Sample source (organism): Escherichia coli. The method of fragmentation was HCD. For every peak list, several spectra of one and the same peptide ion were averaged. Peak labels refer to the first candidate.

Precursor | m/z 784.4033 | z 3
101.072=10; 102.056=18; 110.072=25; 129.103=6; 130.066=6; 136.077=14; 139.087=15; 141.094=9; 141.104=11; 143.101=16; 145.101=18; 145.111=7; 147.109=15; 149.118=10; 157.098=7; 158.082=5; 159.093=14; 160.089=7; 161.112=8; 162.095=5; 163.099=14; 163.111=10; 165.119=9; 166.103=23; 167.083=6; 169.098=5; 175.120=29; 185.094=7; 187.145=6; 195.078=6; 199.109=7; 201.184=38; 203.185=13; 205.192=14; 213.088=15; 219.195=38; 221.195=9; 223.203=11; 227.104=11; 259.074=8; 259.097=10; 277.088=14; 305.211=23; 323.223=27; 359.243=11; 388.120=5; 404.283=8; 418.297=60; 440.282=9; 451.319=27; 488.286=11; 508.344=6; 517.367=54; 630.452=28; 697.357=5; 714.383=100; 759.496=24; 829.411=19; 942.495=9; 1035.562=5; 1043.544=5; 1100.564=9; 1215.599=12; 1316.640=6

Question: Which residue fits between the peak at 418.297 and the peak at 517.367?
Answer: Observed 99.070, residue mass 99.068, matched to valine (V).

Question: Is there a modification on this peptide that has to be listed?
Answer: Affirmative: an iTRAQ 8-plex tag on the N-terminus, oxidation on M5 and deamidation on N8.

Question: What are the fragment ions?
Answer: {"y1 +R": 175.120, "y3 +AI": 359.243, "y4 +E": 488.286, "y6 +PE": 714.383, "y7 +D": 829.411, "y8 +I": 942.495, "y9 +T": 1043.544, "y10 +G": 1100.564, "y11 +N(+0.98)": 1215.599, "y12 +T": 1316.640, "b1 +(+304.21)-L": 418.297, "b2 +V": 517.367, "b3 +I": 630.452, "b4 +E": 759.496, "y6-NH3": 697.357, "immonium E": 102.056, "whole tag": 305.211}

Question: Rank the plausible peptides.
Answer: (+304.21)-LVIEM(+15.99)ETN(+0.98)GTIDPEEAIR
Chance of being right: 99%
Competing matches: n/a

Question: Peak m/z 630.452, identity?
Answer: It is b3 at m/z 630.452: the first 3 residues (LVI), charge 1+.